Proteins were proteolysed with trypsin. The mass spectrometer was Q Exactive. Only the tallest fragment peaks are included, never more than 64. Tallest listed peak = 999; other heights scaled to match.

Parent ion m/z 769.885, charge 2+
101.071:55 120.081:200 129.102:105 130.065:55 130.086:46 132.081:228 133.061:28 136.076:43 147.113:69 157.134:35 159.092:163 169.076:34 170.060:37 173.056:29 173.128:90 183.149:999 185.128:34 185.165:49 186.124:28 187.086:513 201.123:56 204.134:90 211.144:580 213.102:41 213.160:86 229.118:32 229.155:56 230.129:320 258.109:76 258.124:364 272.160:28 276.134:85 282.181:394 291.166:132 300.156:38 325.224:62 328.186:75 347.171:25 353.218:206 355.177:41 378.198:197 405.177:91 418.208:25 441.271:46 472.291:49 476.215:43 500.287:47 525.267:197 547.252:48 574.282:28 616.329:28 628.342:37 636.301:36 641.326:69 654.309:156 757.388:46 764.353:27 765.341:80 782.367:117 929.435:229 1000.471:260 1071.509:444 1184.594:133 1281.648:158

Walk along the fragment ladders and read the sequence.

Precursor (2+) at m/z 769.885: neutral mass 1537.755 Da.

y-ion ladder, read starting at the C-terminus, from H2O plus a proton (19.018):
y1 147.113: +128.095 = K
y2 204.134: +57.021 = G
y3 291.166: +87.032 = S
y4 378.198: +87.032 = S
y5 525.267: +147.069 = F
y6 654.309: +129.042 = E
y7 782.367: +128.058 = Q
y8 929.435: +147.068 = F
y9 1000.471: +71.036 = A
y10 1071.509: +71.038 = A
y11 1184.594: +113.085 = L/I
y12 1281.648: +97.054 = P
Interval from the last y ion to the full peptide (MH+): 257.11 = tentatively A + W, or E + Q, order unknown

b series, N-terminal end first, starting from the mass of a proton (1.007):
b2 258.124: +257.117 = tentatively A + W, or E + Q, order unknown
b3 355.177: +97.053 = P

These steps get as far as [257.117]PLAAFQEFSSGK, leaving the gaps open. Read L as L or I.

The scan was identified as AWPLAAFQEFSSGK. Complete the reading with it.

Gap 257.117 -> AW (257.116)
Whole peptide: calculated 1537.757 Da, measured 1537.755.

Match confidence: almost certain
Peak assignments: 147.113: y1, 204.134: y2, 291.166: y3, 378.198: y4, 525.267: y5, 654.309: y6, 782.367: y7, 929.435: y8, 1000.471: y9, 1071.509: y10, 1184.594: y11, 1281.648: y12, 641.326: y12^2, 258.124: b2, 355.177: b3, 129.102: y1-H2O, 130.086: y1-NH3, 186.124: y2-H2O, 636.301: y6-H2O, 764.353: y7-H2O, 765.341: y7-NH3, 230.129: a2, 157.134: internal-LA-CO, 183.149: internal-PL-CO, 185.128: internal-LA, 211.144: internal-PL, 258.109: internal-QE, 276.134: internal-FQ, 282.181: internal-PLA, 347.171: internal-AFQ, 353.218: internal-PLAA, 405.177: internal-FQE, 418.208: internal-AAFQ, 476.215: internal-AFQE, 500.287: internal-PLAAF, 628.342: internal-PLAAFQ, 101.071: imm(Q), 120.081: imm(F), 159.092: imm(W)